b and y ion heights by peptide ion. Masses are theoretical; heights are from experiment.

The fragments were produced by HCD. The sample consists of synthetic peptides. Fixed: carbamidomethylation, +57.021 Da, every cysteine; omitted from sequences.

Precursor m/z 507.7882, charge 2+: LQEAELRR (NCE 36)
mz:175.119 int:100 = y1+
mz:242.150 int:63 = b2+
mz:287.177 int:3 = y4++
mz:322.696 int:48 = y5++
mz:331.220 int:4 = y2+
mz:371.193 int:16 = b3+
mz:387.217 int:16 = y6++
mz:444.304 int:20 = y3+
mz:451.246 int:61 = y7++
mz:571.272 int:4 = b5+
mz:573.347 int:8 = y4+
mz:644.384 int:20 = y5+
mz:684.356 int:1 = b6+
mz:773.426 int:34 = y6+
mz:840.457 int:16 = b7+
mz:901.485 int:5 = y7+

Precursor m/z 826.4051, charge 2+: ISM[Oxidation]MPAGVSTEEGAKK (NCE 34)
mz:147.113 int:7 = y1+
mz:275.208 int:6 = y2+
mz:348.159 int:35 = b3+
mz:403.266 int:9 = y4+
mz:532.309 int:9 = y5+
mz:587.309 int:17 = y12++
mz:652.829 int:5 = y13++
mz:661.352 int:7 = y6+
mz:849.431 int:25 = y8+
mz:948.500 int:8 = y9+
mz:1005.521 int:26 = y10+
mz:1076.558 int:15 = y11+
mz:1173.611 int:100 = y12+
mz:1304.651 int:14 = y13+

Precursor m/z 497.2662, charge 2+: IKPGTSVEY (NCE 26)
mz:182.081 int:42 = y1+
mz:242.186 int:36 = b2+
mz:311.124 int:5 = y2+
mz:406.729 int:5 = b8++
mz:584.340 int:2 = b6+
mz:683.409 int:14 = b7+
mz:752.346 int:100 = y7+
mz:812.451 int:38 = b8+
mz:880.441 int:7 = y8+

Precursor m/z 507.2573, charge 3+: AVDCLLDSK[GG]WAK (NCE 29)
mz:147.113 int:30 = y1+
mz:171.113 int:42 = b2+
mz:218.150 int:15 = y2+
mz:286.140 int:5 = b3+
mz:367.203 int:6 = y5++
mz:404.229 int:24 = y3+
mz:446.170 int:5 = b4+
mz:481.259 int:5 = y7++
mz:537.801 int:4 = y8++
mz:559.254 int:13 = b5+
mz:617.816 int:14 = y9++
mz:646.367 int:15 = y4+
mz:675.330 int:40 = y10++
mz:733.399 int:38 = y5+
mz:848.426 int:100 = y6+
mz:961.510 int:82 = y7+
mz:1074.594 int:44 = y8+

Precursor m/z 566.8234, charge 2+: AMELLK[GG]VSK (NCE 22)
mz:147.113 int:43 = y1+
mz:203.085 int:49 = b2+
mz:234.145 int:30 = y2+
mz:332.127 int:41 = b3+
mz:333.213 int:25 = y3+
mz:445.212 int:23 = b4+
mz:465.785 int:32 = y7++
mz:531.305 int:17 = y8++
mz:575.351 int:57 = y4+
mz:688.435 int:61 = y5+
mz:800.433 int:15 = b6+
mz:801.519 int:43 = y6+
mz:899.502 int:23 = b7+
mz:930.562 int:100 = y7+
mz:986.534 int:24 = b8+

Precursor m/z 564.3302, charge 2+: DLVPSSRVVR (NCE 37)
mz:175.119 int:45 = y1+
mz:229.118 int:96 = b2+
mz:274.187 int:2 = y2+
mz:308.698 int:1 = y5++
mz:328.187 int:6 = b3+
mz:373.256 int:5 = y3+
mz:400.741 int:100 = y7++
mz:450.275 int:27 = y8++
mz:506.817 int:91 = y9++
mz:616.389 int:2 = y5+
mz:703.421 int:4 = y6+
mz:755.405 int:4 = b7+
mz:800.474 int:66 = y7+
mz:854.473 int:4 = b8+
mz:899.542 int:4 = y8+
mz:953.541 int:9 = b9+

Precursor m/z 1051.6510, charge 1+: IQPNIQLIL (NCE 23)
mz:242.150 int:3 = b2+
mz:453.246 int:20 = b4+
mz:486.329 int:6 = y4+
mz:566.330 int:43 = b5+
mz:599.413 int:2 = y5+
mz:694.388 int:21 = b6+
mz:807.472 int:57 = b7+
mz:810.508 int:100 = y7+
mz:920.556 int:79 = b8+
mz:938.567 int:2 = y8+

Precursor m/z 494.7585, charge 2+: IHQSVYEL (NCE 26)
mz:132.102 int:86 = y1+
mz:251.150 int:15 = b2+
mz:261.145 int:17 = y2+
mz:283.158 int:2 = b5++
mz:364.690 int:4 = b6++
mz:379.209 int:15 = b3+
mz:424.208 int:11 = y3+
mz:429.211 int:10 = b7++
mz:466.241 int:12 = b4+
mz:565.309 int:66 = b5+
mz:728.373 int:83 = b6+
mz:857.415 int:100 = b7+

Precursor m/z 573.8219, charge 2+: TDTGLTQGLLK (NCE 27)
mz:147.113 int:19 = y1+
mz:217.082 int:100 = b2+
mz:260.197 int:20 = y2+
mz:318.130 int:21 = b3+
mz:373.281 int:4 = y3+
mz:375.151 int:12 = b4+
mz:386.750 int:5 = y7++
mz:415.261 int:1 = y8++
mz:430.302 int:23 = y4+
mz:465.785 int:37 = y9++
mz:488.235 int:13 = b5+
mz:523.298 int:1 = y10++
mz:558.361 int:21 = y5+
mz:589.283 int:2 = b6+
mz:659.409 int:93 = y6+
mz:772.493 int:26 = y7+
mz:829.514 int:64 = y8+
mz:887.447 int:2 = b9+
mz:930.562 int:68 = y9+
mz:1000.531 int:1 = b10+
mz:1045.589 int:7 = y10+